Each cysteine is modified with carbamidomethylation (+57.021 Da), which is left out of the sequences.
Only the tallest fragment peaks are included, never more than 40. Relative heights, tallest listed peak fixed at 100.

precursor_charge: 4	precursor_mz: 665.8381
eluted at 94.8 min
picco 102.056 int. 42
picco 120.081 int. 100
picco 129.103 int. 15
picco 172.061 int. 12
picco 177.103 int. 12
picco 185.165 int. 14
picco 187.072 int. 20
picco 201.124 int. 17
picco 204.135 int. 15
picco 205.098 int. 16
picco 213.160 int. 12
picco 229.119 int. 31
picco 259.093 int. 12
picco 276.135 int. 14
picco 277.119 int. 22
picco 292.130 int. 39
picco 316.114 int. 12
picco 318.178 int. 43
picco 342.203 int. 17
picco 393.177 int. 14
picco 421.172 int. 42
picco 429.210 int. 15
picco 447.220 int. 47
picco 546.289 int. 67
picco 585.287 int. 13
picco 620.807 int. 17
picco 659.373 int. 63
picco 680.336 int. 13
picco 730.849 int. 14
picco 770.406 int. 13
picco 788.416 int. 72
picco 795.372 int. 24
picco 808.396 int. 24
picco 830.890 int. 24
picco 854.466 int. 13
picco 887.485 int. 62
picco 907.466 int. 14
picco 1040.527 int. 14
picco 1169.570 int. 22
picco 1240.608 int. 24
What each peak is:
204.135: y2 +GK
318.178: y3 +N
447.220: y4 +E
546.289: y5 +V
659.373: y6 +L
788.416: y7 +E
887.485: y8 +V
292.130: b3 +SGF
421.172: b4 +E
730.849: b14++
795.372: b15++ +E
830.890: b16++ +A
129.103: y1-H2O
429.210: y4-H2O
770.406: y7-H2O
393.177: a4
177.103: internal GF-CO
185.165: internal IV-CO
187.072: internal GE
201.124: internal SL
205.098: internal GF
213.160: internal IV
229.119: internal EV
259.093: internal EE
277.119: internal FE
316.114: internal GEE
342.203: internal IVE
102.056: imm E
120.081: imm F
Best match: SGFEPASLKEEVGEEAIVELVENGK
Assignment confidence: confident, 99%
Other candidates: nothing close
Mods: none | Elemental formula: C116H186N28O43 | Theoretical neutral mass: 2659.3229 Da | Precursor mass error: +0.2 ppm | Bond coverage: 12 of 24 | Protein match: Myosin-9 (MYH9, P35579) | Residues: 39-63

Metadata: Species: Homo sapiens. Sample conditions: material: kidney tissue; method: LC-MS/MS, Q Exactive HF. enzyme=trypsin. Frag. method: HCD.